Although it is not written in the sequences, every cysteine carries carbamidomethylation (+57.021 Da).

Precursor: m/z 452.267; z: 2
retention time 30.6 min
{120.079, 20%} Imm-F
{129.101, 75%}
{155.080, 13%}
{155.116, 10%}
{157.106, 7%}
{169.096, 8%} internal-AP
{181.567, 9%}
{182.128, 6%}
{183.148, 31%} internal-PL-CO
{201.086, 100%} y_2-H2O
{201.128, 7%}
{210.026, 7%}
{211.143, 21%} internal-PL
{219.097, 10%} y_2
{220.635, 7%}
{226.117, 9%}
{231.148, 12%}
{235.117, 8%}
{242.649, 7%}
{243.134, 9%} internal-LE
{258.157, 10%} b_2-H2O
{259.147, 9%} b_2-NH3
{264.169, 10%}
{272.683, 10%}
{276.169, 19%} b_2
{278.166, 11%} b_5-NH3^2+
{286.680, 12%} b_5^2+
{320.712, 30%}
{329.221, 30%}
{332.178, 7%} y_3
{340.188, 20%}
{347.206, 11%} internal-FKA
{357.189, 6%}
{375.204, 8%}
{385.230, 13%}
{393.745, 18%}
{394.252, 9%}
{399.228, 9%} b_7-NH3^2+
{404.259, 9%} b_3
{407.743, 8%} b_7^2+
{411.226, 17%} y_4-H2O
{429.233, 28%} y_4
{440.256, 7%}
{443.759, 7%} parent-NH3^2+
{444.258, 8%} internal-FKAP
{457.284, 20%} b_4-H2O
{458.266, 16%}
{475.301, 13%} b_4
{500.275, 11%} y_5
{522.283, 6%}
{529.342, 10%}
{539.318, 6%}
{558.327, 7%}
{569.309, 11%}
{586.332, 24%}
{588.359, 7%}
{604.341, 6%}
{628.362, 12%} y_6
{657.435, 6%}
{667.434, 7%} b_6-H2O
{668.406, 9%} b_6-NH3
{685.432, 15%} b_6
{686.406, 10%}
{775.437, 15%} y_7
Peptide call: KFKAPLEA
Estimated confidence: 99%
Intensity explained: 51%; Bonds covered: 7 of 7; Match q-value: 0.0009; Protein: Secretoglobin family 1D member 1 (SCGB1D1, O95968); Taxon: Homo sapiens; Measured neutral mass: 902.519 Da

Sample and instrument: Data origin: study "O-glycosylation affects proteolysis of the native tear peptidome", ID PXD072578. Material from Homo sapiens was analysed. Recorded for this sample: material: tear fluid; extract: endogenous peptides (10 kDa filtrate). Digestion protocol: none (no protease). These are HCD spectra acquired on Orbitrap Eclipse.